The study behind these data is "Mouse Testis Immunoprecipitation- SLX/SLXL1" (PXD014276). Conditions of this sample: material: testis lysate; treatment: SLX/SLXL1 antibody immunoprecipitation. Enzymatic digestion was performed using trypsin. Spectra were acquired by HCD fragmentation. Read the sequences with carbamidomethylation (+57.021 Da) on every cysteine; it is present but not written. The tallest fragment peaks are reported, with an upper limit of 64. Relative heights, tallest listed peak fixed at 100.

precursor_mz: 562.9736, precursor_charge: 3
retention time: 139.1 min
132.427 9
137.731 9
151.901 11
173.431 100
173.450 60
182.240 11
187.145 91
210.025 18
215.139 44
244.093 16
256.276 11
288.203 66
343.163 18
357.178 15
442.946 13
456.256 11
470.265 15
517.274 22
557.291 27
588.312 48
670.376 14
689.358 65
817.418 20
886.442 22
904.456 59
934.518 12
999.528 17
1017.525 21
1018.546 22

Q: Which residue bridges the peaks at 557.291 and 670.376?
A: It works out to 113.085, which fits leucine or isoleucine (L/I) (residue mass 113.084).

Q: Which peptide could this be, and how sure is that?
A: TLVDQILSQTANDLR
Confidence: confident
Next best: none

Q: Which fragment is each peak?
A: 288.203 y2; 517.274 y4; 588.312 y5; 689.358 y6; 817.418 y7; 904.456 y8; 1017.525 y9; 215.139 b2; 557.291 b5; 670.376 b6; 886.442 y8-18; 999.528 y9-18; 187.145 a2; 244.093 int DQ; 343.163 int VDQ; 357.178 int DQI; 470.265 int DQIL

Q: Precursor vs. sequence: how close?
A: Theory gives m/z 562.9722; the error is then +2.5 ppm.

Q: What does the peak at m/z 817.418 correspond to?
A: m/z 817.418: y7, the last 7 residues (QTANDLR), charge 1+.

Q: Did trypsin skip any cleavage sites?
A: No, none.